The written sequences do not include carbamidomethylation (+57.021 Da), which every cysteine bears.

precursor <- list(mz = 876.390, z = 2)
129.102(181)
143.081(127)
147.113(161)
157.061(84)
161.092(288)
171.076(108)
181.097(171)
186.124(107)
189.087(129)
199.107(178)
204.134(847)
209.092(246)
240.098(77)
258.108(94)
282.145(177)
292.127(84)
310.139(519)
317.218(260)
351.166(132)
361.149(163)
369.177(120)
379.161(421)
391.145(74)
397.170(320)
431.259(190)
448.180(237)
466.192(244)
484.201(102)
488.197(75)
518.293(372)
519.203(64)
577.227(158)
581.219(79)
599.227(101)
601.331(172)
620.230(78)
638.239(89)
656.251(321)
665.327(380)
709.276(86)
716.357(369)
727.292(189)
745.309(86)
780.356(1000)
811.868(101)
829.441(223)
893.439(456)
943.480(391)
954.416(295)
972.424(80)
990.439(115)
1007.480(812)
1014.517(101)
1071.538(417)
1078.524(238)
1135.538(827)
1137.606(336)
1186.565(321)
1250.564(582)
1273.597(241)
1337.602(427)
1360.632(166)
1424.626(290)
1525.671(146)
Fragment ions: 147.11 [y1 +K]; 204.13 [y2 +G]; 317.22 [y3 +I]; 431.26 [y4 +N]; 518.29 [y5 +S]; 665.33 [y6 +M[+15.9949]]; 780.36 [y7 +D]; 893.44 [y8 +I]; 1007.48 [y9 +N]; 1078.52 [y10 +A]; 1135.54 [y11 +G]; 1250.56 [y12 +D]; 1337.60 [y13 +S]; 1424.63 [y14 +S]; 1525.67 [y15 +T]; 811.87 [y16²⁺ +P]; 972.42 [b10]; 129.10 [y1-H2O]; 186.12 [y2-H2O]; 601.33 [y6-CH4SO]; 716.36 [y7-CH4SO]; 829.44 [y8-CH4SO]; 943.48 [y9-CH4SO]; 1014.52 [y10-CH4SO]; 1071.54 [y11-CH4SO]; 1186.57 [y12-CH4SO]; 1273.60 [y13-CH4SO]; 1360.63 [y14-CH4SO]; 209.09 [b2-H2O]; 310.14 [b3-H2O]; 397.17 [b4-H2O]; 484.20 [b5-H2O]; 599.23 [b6-H2O]; 656.25 [b7-H2O]; 727.29 [b8-H2O]; 954.42 [b10-H2O]; 199.11 [a2]; 161.09 [internal-TS-CO]; 171.08 [internal-TS-H2O]; 189.09 [internal-TS]; 391.15 [internal-TSSD]; 488.20 [internal-PTSSD]
Assignment: EPTSSDGANIDM[+15.9949]SNIGK
Certainty: 99%
Mods: oxidation on M12
Calculated mass: 1750.7680 Da
Explained intensity: 80%
Cleavages seen: 16 of 16
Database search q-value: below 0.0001
Protein: Uncharacterized protein (SMACR_07838, A0A8S8ZTI9)
Species: Sordaria macrospora
Observed mass: 1750.765 Da
Residues the ladder does not order: none

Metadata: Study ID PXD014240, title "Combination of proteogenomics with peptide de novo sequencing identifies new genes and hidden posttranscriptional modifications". Sample origin: Sordaria macrospora. Conditions of this sample: strain: R19027 (wild type); genotype: wild type; genome: PRJNA391581; material: mycelium; time: 7 days; medium: BMM liquid medium; method: trypsin digestion, pH 8. Digestion enzyme: trypsin.